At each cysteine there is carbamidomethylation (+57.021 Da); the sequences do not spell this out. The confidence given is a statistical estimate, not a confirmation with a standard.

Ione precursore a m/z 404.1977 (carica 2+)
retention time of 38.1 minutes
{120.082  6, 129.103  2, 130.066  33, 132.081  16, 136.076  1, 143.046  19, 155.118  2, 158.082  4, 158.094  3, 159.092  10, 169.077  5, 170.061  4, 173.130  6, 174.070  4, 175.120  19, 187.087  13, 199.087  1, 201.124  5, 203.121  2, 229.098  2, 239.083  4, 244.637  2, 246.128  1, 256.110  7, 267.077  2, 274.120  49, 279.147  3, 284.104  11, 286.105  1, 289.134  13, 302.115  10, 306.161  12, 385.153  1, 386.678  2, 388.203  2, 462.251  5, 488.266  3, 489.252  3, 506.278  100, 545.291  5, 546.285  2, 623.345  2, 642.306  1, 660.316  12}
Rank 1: DWTVMR
ID confidence: 0.60
Next best: none of these (prob. 0.40)
Labelled peaks:
| m/z | ion |
|---|---|
| 158.09 | y(1)-17 |
| 159.09 | imm(W) |
| 173.13 | internal-TV-28 |
| 175.12 | y(1) |
| 201.12 | internal-TV |
| 244.64 | y(4)-18^2+ |
| 274.12 | a(2) |
| 284.10 | b(2)-18 |
| 289.13 | y(2)-17 |
| 302.12 | b(2) |
| 306.16 | y(2) |
| 385.15 | b(3)-18 |
| 388.20 | y(3)-17 |
| 488.27 | y(4)-18 |
| 489.25 | y(4)-17 |
| 506.28 | y(4) |

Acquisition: Biological source: Homo sapiens. The protein sample was treated with trypsin for digestion. Fragmentation was done with HCD.